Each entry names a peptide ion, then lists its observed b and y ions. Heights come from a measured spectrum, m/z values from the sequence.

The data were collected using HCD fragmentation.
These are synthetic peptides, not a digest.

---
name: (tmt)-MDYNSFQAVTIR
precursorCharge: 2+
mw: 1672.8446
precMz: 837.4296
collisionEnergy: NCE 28
mass: [175.1190, 288.2030, 361.2107, 389.2507, 476.2376, 559.3562, 639.3010, 753.3439, 834.4832, 840.3759, 921.5153, 987.4443, 1035.5582, 1115.5029, 1186.5400, 1198.6215, 1285.6084, 1313.6484, 1386.6561]
y: [53, 8, 29, 12, 100, 8, 14, 19, 12, 22, 15, 14, 20, 14, 19, 67, 19, 20, 7]
assignment: ["y(1)", "y(2)", "b(1)", "y(3)", "b(2)", "y(5)", "b(3)", "b(4)", "y(7)", "b(5)", "y(8)", "b(6)", "y(9)", "b(7)", "b(8)", "y(10)", "b(9)", "y(11)", "b(10)"]

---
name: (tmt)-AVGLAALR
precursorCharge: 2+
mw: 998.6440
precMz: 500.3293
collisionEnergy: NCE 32
mass: [175.1190, 288.2030, 301.2073, 359.2401, 400.2757, 430.2773, 457.2972, 543.3613, 570.3813, 600.3828, 641.4184, 699.4512, 712.4555, 825.5396]
y: [62, 3, 17, 2, 14, 4, 11, 5, 28, 24, 63, 31, 100, 32]
assignment: ["y(1)", "y(2)", "b(1)", "y(3)", "b(2)", "y(4)", "b(3)", "y(5)", "b(4)", "y(6)", "b(5)", "y(7)", "b(6)", "b(7)"]

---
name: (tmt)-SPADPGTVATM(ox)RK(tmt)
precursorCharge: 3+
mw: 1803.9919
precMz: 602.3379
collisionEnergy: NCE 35
mass: [317.2022, 376.2757, 485.2921, 600.3190, 603.3473, 744.9057, 754.3933, 855.4410]
y: [26, 8, 3, 100, 55, 8, 3, 5]
assignment: ["b(1)", "y(1)", "b(3)", "b(4)", "y(9)++", "y(12)++", "b(6)", "b(7)"]

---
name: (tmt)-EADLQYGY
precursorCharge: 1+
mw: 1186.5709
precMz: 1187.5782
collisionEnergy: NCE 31
mass: [359.2128, 430.2499, 545.2769, 658.3609, 786.4195, 949.4828, 1006.5043]
y: [16, 10, 100, 41, 73, 21, 10]
assignment: ["b(1)", "b(2)", "b(3)", "b(4)", "b(5)", "b(6)", "b(7)"]

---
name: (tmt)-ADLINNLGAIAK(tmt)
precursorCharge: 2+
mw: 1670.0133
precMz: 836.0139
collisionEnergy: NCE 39
mass: [301.2073, 376.2757, 416.2343, 447.3128, 529.3184, 560.3969, 631.4340, 642.4024, 688.4555, 756.4453, 801.5396, 870.4882, 915.5825, 983.5723, 1029.6254, 1040.5938, 1111.6309, 1142.7095, 1224.7150, 1255.7936, 1295.7521, 1370.8204]
y: [15, 36, 100, 40, 46, 15, 8, 22, 25, 13, 9, 16, 6, 8, 11, 8, 10, 4, 5, 4, 2, 2]
assignment: ["b(1)", "y(1)", "b(2)", "y(2)", "b(3)", "y(3)", "y(4)", "b(4)", "y(5)", "b(5)", "y(6)", "b(6)", "y(7)", "b(7)", "y(8)", "b(8)", "b(9)", "y(9)", "b(10)", "y(10)", "b(11)", "y(11)"]

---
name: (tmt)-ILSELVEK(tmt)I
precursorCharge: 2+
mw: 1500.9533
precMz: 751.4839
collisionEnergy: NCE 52
mass: [343.2543, 456.3383, 489.3598, 543.3704, 618.4024, 672.4130, 717.4708, 785.4970, 830.5549, 884.5654]
y: [100, 42, 15, 37, 11, 59, 7, 16, 2, 3]
assignment: ["b(1)", "b(2)", "y(2)", "b(3)", "y(3)", "b(4)", "y(4)", "b(5)", "y(5)", "b(6)"]

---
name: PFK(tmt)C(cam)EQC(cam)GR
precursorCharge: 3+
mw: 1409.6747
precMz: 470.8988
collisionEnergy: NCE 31
mass: [175.1190, 232.1404, 245.1284, 301.6968, 381.7121, 392.1711, 405.1551, 446.2334, 510.2627, 520.2296, 583.7841, 590.2781, 602.3864, 649.2722, 657.3182, 809.3029]
y: [13, 4, 11, 24, 7, 11, 2, 9, 2, 26, 85, 2, 5, 17, 100, 26]
assignment: ["y(1)", "y(2)", "b(2)", "b(3)++", "b(4)++", "y(3)", "y(6)++", "b(5)++", "b(6)++", "y(4)", "y(7)++", "b(7)++", "b(3)", "y(5)", "y(8)++", "y(6)"]

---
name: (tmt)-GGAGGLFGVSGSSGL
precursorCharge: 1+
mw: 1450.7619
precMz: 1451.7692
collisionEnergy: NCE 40
mass: [132.1019, 189.1234, 276.1554, 287.1917, 344.2131, 415.2502, 472.2717, 529.2932, 642.3773, 789.4457, 846.4671, 945.5355, 1032.5675]
y: [1, 2, 1, 17, 25, 25, 36, 100, 48, 25, 25, 4, 2]
assignment: ["y(1)", "y(2)", "y(3)", "b(1)", "b(2)", "b(3)", "b(4)", "b(5)", "b(6)", "b(7)", "b(8)", "b(9)", "b(10)"]